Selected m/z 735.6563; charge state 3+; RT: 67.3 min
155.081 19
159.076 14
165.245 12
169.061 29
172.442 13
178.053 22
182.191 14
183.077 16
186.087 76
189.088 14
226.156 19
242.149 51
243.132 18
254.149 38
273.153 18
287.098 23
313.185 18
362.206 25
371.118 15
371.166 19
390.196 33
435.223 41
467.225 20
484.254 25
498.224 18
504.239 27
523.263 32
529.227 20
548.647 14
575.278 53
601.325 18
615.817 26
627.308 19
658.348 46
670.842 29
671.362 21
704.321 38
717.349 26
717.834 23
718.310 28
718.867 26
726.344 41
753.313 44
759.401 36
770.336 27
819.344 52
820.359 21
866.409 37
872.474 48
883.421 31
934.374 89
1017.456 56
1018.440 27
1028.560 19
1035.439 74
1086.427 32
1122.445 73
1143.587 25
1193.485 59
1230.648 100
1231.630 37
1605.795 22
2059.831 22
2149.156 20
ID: GQANIDGNIEASTDDEANNEK (99%)
Molecular formula: C86H137N27O41; Error: +0.2 ppm; Matched intensity: 39%; Cleavages seen: 13 of 20; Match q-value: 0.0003; Protein: U3 small nucleolar RNA-associated protein 8 (UTP8, P53276); Residues: 83-103; Observed mass: 2203.947 Da; Order not shown by the fragments: G1-Q2, A3-N4, D6-N8, S12-T13, N19-K21
Interpreted peaks: {"159.076": "internal AS", "169.061": "b2-NH3", "186.087": "b2", "189.088": "internal ST", "243.132": "internal IE", "287.098": "internal DGN", "371.166": "b4", "390.196": "y3", "467.225": "b5-NH3", "484.254": "b5", "504.239": "y4", "575.278": "y5", "704.321": "y6", "718.310": "y13++", "753.313": "b8-NH3", "770.336": "b8", "819.344": "y7", "883.421": "b9", "934.374": "y8", "1122.445": "y10", "1193.485": "y11"}

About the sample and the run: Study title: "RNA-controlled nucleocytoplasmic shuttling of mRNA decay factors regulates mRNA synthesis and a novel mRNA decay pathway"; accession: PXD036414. The sample material stems from Saccharomyces cerevisiae. Sample conditions: treatment: anti-FLAG pull-down (bait Xrn1-FLAG); extract: SDS-PAGE in-gel tryptic digest. The digestion used trypsin. Acquisition details: instrument Q Exactive, fragmentation HCD.